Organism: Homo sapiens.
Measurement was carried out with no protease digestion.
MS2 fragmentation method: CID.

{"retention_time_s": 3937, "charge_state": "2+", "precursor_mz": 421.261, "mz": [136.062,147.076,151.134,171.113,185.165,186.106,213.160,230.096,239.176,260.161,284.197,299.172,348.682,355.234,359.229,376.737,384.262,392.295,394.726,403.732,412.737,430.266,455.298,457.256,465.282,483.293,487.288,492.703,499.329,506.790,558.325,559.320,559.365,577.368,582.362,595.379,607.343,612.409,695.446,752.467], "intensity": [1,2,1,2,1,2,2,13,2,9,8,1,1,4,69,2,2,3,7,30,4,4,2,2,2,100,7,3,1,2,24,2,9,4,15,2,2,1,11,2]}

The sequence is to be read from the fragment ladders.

The neutral mass is 840.507 Da for the 2+ precursor at m/z 421.261.

Reading the y ions from the C-terminus, with water plus a proton (19.018) as the start:
y 147.076: +128.058 = maybe Q, or A + G; order not shown
y 260.161: +113.085 = L/I
y 359.229: +99.068 = V
y 430.266: +71.037 = A
y 487.288: +57.022 = G
y 558.325: +71.037 = A
MH+ exceeds the last y ion by 283.19, corresponding to an unassigned stretch

From the N-terminus, the b series, with one proton (1.007) as its origin:
b2 171.113: +170.106 = maybe A + V, or G + L/I; order not shown
b3 284.197: +113.084 = L/I
b4 355.234: +71.037 = A
b 483.293: +128.059 = maybe Q, or A + G; order not shown
b 582.362: +99.069 = V
b 695.446: +113.084 = L/I
b 752.467: +57.021 = G
Final b -> MH+ less water: 71.04 = A

Combined: [170.106 Da]LAGAVLGA. These steps give only the mass of each gap. Leu and Ile weigh the same, so both are written L.

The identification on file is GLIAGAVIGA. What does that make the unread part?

The gap of 170.106 is GL, calculated 170.106.
Calculated mass 840.507 Da; observed 840.507 Da.

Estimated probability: 99%
Annotated peaks:
147.08 y2
260.16 y3
359.23 y4
430.27 y5
487.29 y6
558.33 y7
171.11 b2
284.20 b3
355.23 b4
483.29 b6
582.36 b7
695.45 b8
752.47 b9
465.28 b6-H2O
455.30 a6
185.17 int(VI-CO)
213.16 int(VI)
299.17 int(AGAV)